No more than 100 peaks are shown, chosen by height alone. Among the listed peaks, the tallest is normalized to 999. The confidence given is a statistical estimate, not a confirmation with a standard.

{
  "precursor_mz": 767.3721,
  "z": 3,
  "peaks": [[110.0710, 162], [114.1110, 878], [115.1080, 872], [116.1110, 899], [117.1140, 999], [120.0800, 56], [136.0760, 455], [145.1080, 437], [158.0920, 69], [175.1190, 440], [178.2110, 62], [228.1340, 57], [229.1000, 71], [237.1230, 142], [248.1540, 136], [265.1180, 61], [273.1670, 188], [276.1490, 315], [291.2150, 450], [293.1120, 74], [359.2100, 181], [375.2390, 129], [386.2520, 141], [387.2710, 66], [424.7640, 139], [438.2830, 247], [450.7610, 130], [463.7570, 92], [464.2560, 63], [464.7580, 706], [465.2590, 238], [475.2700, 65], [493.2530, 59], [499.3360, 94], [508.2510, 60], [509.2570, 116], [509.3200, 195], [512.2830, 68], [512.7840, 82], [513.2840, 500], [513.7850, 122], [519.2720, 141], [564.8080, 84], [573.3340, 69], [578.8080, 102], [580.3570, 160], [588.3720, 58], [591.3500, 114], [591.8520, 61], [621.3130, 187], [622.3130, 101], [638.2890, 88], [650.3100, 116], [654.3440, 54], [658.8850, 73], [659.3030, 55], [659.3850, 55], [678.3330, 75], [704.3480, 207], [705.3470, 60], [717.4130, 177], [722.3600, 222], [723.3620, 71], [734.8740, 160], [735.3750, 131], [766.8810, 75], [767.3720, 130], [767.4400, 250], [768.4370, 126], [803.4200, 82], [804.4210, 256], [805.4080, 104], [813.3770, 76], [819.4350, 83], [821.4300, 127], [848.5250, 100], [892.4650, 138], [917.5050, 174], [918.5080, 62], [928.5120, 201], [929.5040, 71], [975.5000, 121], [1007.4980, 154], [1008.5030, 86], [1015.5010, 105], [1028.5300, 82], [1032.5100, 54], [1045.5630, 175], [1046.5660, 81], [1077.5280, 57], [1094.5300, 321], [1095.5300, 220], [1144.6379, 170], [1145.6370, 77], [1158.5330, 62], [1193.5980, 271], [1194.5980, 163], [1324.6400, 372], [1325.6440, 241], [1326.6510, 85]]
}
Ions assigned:
ion	m/z
y1	291.2150
y2	438.2830
y3	509.3200
y4	580.3570
y8	1015.5010
y8++	508.2510
b1	273.1670
b3	493.2530
b4	621.3130
b5	722.3600
b6	821.4300
b7	892.4650
b5-H2O	704.3480
b6-H2O	803.4200
b8-H2O	975.5000
precursor+++	767.3720
immonium F	120.0800
immonium Y	136.0760
tag ion	145.1080
reporter	114.1110
reporter	115.1080
reporter	116.1110
reporter	117.1140
b4 M+1	622.3130
b5-H2O M+1	705.3470
b5 M+1	723.3620
Candidate: (itraq4)-QYGQTVATYESC(cam)STAAFK(itraq4) - 99%
Mods: an iTRAQ 4-plex tag on the N-terminus, carbamidomethylation on C12 and an iTRAQ 4-plex tag on K18 | Formula: C95[13C]6H154N24[15N]2O33S | Monoisotopic mass: 2299.1034 Da | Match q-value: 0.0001 | Organism: Mus musculus | Order not shown by the fragments: Y2-G3, T8-E10, S11-T14

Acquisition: The sample is from Mus musculus. Sample details: material: sperm; itraq mix: Cmtm4 knockout and wild type. Peptides were generated by digestion with trypsin. Measurements were performed with Q Exactive as the instrument.